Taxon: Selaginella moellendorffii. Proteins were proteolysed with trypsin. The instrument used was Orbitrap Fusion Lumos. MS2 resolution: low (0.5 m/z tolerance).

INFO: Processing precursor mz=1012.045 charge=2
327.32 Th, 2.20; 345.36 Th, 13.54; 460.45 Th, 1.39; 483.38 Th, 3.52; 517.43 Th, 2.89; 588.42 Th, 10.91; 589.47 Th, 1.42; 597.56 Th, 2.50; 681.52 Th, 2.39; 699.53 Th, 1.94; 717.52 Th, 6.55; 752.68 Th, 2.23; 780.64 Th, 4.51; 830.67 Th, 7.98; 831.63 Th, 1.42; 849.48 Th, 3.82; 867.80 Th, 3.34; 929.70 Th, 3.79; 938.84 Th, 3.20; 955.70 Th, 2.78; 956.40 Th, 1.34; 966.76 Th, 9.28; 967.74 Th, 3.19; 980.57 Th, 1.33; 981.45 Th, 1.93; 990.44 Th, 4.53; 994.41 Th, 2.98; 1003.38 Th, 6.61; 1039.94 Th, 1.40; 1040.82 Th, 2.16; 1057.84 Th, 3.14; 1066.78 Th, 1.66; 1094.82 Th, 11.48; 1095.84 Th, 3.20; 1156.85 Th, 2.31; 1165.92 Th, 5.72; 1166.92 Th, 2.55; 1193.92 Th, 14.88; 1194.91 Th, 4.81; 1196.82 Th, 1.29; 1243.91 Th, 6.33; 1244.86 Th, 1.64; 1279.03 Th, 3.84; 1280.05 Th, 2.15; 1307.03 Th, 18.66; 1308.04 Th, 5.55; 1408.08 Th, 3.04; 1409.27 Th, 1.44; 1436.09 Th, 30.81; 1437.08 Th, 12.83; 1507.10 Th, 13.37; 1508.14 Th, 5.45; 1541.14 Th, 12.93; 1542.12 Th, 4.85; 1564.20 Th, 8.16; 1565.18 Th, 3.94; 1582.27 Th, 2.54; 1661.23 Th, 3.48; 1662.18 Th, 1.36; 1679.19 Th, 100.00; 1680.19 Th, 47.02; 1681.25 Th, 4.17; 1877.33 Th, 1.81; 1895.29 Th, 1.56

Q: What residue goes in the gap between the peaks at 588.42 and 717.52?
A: Gap: 129.10 | Match: glutamate (E) | Residue mass: 129.04

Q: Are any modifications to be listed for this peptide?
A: Yes, list acetylation on the N-terminus.

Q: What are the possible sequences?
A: [+42.0106]-AAAARPTVSVQVLEAGDPTK
Certainty: 0.99

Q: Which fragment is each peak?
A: 345.36 y3, 460.45 y4, 517.43 y5, 588.42 y6, 717.52 y7, 830.67 y8, 929.70 y9, 1057.84 y10, 1156.85 y11, 1243.91 y12, 1541.14 y15, 955.70 y19 2+, 327.32 b4, 483.38 b5, 681.52 b7, 780.64 b8, 867.80 b9, 966.76 b10, 1094.82 b11, 1193.92 b12, 597.56 b12 2+, 1307.03 b13, 1436.09 b14, 1507.10 b15, 1564.20 b16, 1679.19 b17, 699.53 y7-H2O, 1040.82 y10-NH3, 1661.23 b17-H2O, 752.68 a8, 938.84 a10, 1165.92 a12, 1279.03 a13, 1408.08 a14, 1003.38 precursor-H2O 2+, 589.47 y6 M+1, 831.63 y8 M+1, 967.74 b10 M+1, 1095.84 b11 M+1, 1194.91 b12 M+1, 1244.86 y12 M+1, 1308.04 b13 M+1, 1437.08 b14 M+1, 1508.14 b15 M+1, 1542.12 y15 M+1, 1565.18 b16 M+1, 1680.19 b17 M+1

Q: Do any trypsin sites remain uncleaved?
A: The peptide contains none.